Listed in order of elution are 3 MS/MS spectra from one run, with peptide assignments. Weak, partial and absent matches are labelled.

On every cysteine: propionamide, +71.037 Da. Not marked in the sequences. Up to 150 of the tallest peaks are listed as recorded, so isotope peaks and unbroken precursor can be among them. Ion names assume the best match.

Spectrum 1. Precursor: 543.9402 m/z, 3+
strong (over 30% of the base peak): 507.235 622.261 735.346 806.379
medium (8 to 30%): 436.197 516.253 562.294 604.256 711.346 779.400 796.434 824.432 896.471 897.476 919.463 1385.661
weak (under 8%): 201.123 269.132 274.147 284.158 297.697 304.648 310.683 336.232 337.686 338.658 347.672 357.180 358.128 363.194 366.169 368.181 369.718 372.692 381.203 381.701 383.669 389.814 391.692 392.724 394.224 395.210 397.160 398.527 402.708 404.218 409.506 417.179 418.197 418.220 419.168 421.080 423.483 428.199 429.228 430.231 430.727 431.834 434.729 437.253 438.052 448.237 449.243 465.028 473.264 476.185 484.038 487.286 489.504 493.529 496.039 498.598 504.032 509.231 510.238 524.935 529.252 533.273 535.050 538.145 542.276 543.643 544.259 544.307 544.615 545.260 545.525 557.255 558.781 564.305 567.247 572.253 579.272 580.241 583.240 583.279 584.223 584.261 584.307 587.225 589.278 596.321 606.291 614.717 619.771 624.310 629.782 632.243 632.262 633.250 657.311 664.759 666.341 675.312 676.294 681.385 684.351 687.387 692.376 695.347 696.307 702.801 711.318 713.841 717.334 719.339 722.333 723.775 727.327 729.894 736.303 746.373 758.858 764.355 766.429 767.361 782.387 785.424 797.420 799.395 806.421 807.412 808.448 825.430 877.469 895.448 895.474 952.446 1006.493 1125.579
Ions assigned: 436.197 y3; 507.235 y4; 622.261 y5; 735.346 y6; 368.181 y6++; 806.379 y7; 919.463 y8; 1006.493 y9; 395.210 b3; 624.310 b5; 711.346 b6; 824.432 b7; 895.474 b8; 448.237 b8++; 562.294 b10++; 419.168 y3-NH3; 604.256 y5-H2O; 717.334 y6-H2O; 558.781 y10-H2O++; 606.291 b5-H2O; 806.421 b7-H2O; 807.412 b7-NH3; 877.469 b8-H2O; 719.339 b13-H2O++; 596.321 a5; 796.434 a7; 201.123 SL internal; 430.231 TQSL internal; 825.430 b7 isotope
Top hit: KHETQSLALDACSR (confidence 99%)

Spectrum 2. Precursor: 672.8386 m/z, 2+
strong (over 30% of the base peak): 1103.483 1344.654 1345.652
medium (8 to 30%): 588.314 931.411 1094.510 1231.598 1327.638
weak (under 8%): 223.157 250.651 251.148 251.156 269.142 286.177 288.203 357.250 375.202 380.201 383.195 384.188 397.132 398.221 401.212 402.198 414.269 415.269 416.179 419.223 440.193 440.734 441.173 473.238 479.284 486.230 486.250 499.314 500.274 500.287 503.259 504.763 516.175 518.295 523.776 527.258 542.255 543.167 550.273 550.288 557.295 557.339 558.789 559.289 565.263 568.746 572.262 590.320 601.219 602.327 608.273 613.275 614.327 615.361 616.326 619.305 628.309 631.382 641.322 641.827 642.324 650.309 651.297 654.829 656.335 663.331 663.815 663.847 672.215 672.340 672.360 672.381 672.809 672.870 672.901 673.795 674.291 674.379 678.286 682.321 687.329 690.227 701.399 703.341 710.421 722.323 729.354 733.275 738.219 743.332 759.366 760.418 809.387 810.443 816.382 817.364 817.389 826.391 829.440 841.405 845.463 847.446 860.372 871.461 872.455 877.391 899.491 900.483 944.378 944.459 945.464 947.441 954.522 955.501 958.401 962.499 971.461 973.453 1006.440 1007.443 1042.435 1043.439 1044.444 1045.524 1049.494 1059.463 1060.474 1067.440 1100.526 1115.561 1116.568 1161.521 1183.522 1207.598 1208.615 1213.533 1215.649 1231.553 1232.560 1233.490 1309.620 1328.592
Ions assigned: 375.202 y3; 503.259 y4; 602.327 y5; 947.441 y8; 1094.510 y9; 1207.598 y10; 251.148 b2; 398.221 b3; 527.258 b4; 628.309 b5; 743.332 b6; 486.230 y4-NH3; 380.201 b3-H2O; 223.157 a2; 663.815 p-H2O++; 1344.654 p; 1345.652 p isotope
Top hit: HLFETDVQNNK (confidence 90%)

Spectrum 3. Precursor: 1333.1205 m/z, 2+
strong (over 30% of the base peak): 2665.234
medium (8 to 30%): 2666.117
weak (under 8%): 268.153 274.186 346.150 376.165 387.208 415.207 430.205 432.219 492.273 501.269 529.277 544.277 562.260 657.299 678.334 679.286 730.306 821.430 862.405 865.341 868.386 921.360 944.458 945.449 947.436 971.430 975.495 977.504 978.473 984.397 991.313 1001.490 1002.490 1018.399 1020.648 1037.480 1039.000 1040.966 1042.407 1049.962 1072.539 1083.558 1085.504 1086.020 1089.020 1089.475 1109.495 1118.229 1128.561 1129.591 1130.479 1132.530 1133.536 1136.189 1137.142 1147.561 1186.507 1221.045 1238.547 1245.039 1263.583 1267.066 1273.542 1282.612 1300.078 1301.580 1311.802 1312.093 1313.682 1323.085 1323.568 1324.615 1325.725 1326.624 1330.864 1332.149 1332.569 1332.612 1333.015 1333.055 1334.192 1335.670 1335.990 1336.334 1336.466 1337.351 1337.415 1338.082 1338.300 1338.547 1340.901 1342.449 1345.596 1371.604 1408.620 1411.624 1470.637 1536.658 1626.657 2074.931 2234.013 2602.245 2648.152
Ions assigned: 274.186 y2; 678.334 y6; 862.405 y8; 975.495 y9; 1408.620 y13; 2234.013 y21; 432.219 b4; 529.277 b5; 1128.561 y11-H2O; 1324.615 p-NH3++; 2665.234 p
Top hit: GQFVPVGGTWVEM(ox)DGNLPSGEAM(ox)VR (confidence 60%); another sequence or form (confidence 40%)

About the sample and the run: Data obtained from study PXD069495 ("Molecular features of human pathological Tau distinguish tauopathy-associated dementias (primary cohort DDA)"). The biological material was derived from Homo sapiens. Recorded for this sample: material: cerebral cortex; clinical group: chronic traumatic encephalopathy; extract: sarkosyl-insoluble fraction. Enzyme used for proteolysis: trypsin. The spectra were recorded on timsTOF Pro.